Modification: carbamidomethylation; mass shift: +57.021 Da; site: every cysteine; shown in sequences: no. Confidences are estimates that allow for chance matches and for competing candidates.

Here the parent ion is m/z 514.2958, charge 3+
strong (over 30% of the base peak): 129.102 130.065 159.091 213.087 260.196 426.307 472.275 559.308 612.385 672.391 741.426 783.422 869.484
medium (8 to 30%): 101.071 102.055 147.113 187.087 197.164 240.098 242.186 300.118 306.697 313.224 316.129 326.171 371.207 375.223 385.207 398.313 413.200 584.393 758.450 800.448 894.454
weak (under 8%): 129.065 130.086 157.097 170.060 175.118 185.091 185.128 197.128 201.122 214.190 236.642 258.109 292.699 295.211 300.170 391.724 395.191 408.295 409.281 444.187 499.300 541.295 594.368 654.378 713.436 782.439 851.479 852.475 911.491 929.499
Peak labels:
y1 +K: 147.113
y2 +I: 260.196
y3 +D: 375.223
y4 +P: 472.275
y4(2+): 236.642
y5 +S: 559.308
y6 +L: 672.391
y7 +Q: 800.448
y8 +E: 929.499
b2 +KL: 242.186
b3 +A: 313.224
b4 +I: 426.307
b5 +W: 612.385
b5(2+): 306.697
b6 +E: 741.426
b7 +Q: 869.484
y1-18: 129.102
y1-17: 130.086
y5-18: 541.295
y6-18: 654.378
y7-18: 782.439
y7-17: 783.422
y7-18(2+): 391.724
y8-18: 911.491
b3-18: 295.211
b4-18: 408.295
b4-17: 409.281
b5-18: 594.368
b7-18: 851.479
a2: 214.190
a4: 398.313
a5: 584.393
a6: 713.436
SP-28 internal: 157.097
SP internal: 185.091
LA internal: 185.128
LS internal: 201.122
PD internal: 213.087
EQ-18 internal: 240.098
EQ internal: 258.109
SPD internal: 300.118
IW internal: 300.170
WE internal: 316.129
PDI internal: 326.171
AIW internal: 371.207
LSPD internal: 413.200
WEQ internal: 444.187
imm Q: 101.071
imm E: 102.055
imm W: 159.091
Leading candidate: KLAIWEQLSPDIK
Match probability: 0.99
Calculated monoisotopic mass: 1539.8661 Da
Precursor error: -0.3 ppm
Bond coverage: 11 of 12

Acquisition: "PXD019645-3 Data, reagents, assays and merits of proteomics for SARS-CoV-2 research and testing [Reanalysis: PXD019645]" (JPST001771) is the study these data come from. The study provides deep proteomes of cell line models used in SARS-CoV-2 research (Calu-3, Caco-2, ACE2-transfected A549, Vero E6) and follows proteome changes upon SARS-CoV-2 infection of Vero E6 cells. It also builds spectral libraries for DIA and PRM assays of viral proteins. Proteolytic enzyme: trypsin. Instrument: Orbitrap Fusion Lumos.